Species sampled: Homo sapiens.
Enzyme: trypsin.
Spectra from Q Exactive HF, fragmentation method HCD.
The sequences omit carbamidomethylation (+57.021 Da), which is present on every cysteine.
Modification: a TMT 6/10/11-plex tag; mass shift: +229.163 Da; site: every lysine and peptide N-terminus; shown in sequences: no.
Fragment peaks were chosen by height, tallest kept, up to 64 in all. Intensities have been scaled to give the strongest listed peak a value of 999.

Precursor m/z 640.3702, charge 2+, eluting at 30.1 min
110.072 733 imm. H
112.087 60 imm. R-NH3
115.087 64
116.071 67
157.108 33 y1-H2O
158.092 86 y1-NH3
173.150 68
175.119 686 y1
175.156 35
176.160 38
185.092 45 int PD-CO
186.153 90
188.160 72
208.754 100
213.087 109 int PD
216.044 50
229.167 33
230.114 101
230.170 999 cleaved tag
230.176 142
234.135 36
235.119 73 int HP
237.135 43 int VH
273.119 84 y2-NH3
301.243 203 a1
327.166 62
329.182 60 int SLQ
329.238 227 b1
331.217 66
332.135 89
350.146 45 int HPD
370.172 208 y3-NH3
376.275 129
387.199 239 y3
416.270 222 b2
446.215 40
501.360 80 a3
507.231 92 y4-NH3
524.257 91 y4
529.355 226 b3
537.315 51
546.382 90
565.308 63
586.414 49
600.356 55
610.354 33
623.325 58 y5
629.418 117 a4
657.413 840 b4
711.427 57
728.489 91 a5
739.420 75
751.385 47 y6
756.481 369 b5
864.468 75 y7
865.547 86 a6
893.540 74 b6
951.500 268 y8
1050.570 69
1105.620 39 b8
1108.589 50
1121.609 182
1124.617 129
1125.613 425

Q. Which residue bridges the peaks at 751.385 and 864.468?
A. The match is leucine or isoleucine (L/I): gap 113.083, residue mass 113.084.

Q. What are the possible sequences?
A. VSLQVHPDR
Estimated confidence: 0.99
Also possible: none close

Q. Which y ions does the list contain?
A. y1, y3, y4, y5, y6, y7 and y8.

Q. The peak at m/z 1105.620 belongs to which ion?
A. m/z 1105.620: b8, the first 8 residues (VSLQVHPD), charge 1+.